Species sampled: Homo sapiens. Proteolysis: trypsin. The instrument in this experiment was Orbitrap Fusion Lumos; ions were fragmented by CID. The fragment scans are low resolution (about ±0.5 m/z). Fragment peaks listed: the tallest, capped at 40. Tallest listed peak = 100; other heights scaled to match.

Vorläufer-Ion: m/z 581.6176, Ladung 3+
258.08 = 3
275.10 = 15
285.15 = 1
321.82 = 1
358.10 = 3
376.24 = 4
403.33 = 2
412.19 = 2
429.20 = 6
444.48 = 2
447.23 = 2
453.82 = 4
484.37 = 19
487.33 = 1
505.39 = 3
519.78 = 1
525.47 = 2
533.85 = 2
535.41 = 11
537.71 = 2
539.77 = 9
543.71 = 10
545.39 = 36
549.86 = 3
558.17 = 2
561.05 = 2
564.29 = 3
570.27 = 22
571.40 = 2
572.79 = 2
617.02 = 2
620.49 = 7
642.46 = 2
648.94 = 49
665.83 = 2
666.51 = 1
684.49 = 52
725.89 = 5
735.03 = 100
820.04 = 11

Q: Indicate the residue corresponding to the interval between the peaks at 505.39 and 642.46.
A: Difference 137.07, in line with histidine (H) (residue mass 137.06).

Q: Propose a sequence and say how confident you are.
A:
  NC[+57.0215]TAGAVYTYHEK[+229.1629]	0.99

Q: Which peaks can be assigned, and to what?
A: 735.03 = y11^2, 684.49 = b12^2 or y10^2, 648.94 = y9^2, 484.37 = y11-18^3, 275.10 = b2, 535.41 = y6^2, 543.71 = y12^3, 620.49 = y8^2, 429.20 = b4-18, 725.89 = y11-18^2, 453.82 = y5^2, 358.10 = b3-18, 258.08 = b2-17, 505.39 = y2, 447.23 = b4, 642.46 = y3

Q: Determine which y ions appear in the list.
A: y2, y3, y5, y6, y8, y9, y11 and y12.